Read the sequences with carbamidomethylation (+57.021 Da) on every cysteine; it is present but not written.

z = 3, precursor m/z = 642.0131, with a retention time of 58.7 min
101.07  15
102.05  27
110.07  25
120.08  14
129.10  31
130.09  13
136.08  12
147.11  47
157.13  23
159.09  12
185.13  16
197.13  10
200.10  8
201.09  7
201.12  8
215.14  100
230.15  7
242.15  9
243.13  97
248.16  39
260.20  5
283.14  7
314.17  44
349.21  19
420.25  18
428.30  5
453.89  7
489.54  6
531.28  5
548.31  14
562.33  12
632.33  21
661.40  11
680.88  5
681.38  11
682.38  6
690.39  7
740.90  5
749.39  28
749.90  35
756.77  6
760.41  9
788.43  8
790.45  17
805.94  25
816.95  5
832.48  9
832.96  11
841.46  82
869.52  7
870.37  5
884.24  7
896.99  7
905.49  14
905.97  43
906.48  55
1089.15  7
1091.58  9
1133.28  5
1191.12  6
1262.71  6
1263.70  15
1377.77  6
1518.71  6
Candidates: {"LEALHRLWDELQATTK": 0.99}
Modifications: none | Elemental formula: C86H138N24O26 | Error: -2.0 ppm | Intensity explained: 74% | Cleavages seen: 10 of 15 | Organism: Homo sapiens | Order not fixed by the main ion series: H5-E10
Peak annotations:
| m/z | ion |
|---|---|
| 147.11 | y1 |
| 248.16 | y2 |
| 349.21 | y3 |
| 420.25 | y4 |
| 548.31 | y5 |
| 749.39 | y12^2 |
| 805.94 | y13^2 |
| 841.46 | y14^2 |
| 905.97 | y15^2 |
| 243.13 | b2 |
| 314.17 | b3 |
| 632.33 | b10^2 |
| 129.10 | y1-H2O |
| 130.09 | y1-NH3 |
| 230.15 | y2-H2O |
| 531.28 | y5-NH3 |
| 215.14 | a2 |
| 157.13 | int(AL-CO) |
| 185.13 | int(AL) |
| 200.10 | int(QA) |
| 201.09 | int(EA) |
| 242.15 | int(LQ) |
| 101.07 | immonium Q |
| 102.05 | immonium E |
| 110.07 | immonium H |
| 159.09 | immonium W |
| 749.90 | y12^2+i |
| 906.48 | y15^2+i |

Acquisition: Sample species: Homo sapiens. Protein digestion was performed with trypsin. MS2 fragmentation method: HCD.